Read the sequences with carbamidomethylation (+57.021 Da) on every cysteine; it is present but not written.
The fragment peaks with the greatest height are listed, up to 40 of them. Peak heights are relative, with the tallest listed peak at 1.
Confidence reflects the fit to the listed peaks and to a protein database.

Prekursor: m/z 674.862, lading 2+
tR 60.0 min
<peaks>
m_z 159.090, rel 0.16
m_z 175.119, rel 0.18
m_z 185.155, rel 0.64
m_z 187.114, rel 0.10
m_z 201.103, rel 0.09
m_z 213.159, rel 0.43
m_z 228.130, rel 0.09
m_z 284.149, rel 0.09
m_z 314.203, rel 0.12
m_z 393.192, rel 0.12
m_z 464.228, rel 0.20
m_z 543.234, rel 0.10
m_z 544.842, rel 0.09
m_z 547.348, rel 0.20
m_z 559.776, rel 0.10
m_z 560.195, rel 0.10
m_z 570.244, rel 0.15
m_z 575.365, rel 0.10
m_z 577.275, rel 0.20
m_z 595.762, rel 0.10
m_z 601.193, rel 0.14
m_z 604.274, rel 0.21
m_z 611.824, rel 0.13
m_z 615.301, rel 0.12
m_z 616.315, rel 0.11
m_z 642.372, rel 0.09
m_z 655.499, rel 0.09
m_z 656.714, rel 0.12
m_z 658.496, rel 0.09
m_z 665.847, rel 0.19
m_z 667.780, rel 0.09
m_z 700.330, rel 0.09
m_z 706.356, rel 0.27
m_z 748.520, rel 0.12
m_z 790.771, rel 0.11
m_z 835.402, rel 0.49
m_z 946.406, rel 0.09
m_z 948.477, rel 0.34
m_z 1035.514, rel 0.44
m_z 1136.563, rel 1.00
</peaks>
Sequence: VLTSLEELAMSR (99%)
Calculated mass: 1347.7068 Da
Matched intensity: 46%
Bond coverage: 8 of 11
Source protein: PH domain-containing protein (TGME49_202120, S8GEJ5)
Taxon: Toxoplasma gondii
Residues the ladder does not order: V1-L2, E7-L8, M10-S11
Matched peaks:
mz,ion
1136.563,y10
835.402,y7
1035.514,y9
213.159,b2
948.477,y8
706.356,y6
464.228,y4
175.119,y1
393.192,y3
559.776,y10-H2O^2

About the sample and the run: Origin (species): Toxoplasma gondii ME49. Conditions of this sample: extract: streptavidin enrichment of biotinylated proteins, in-gel tryptic digest. Proteolysis: trypsin.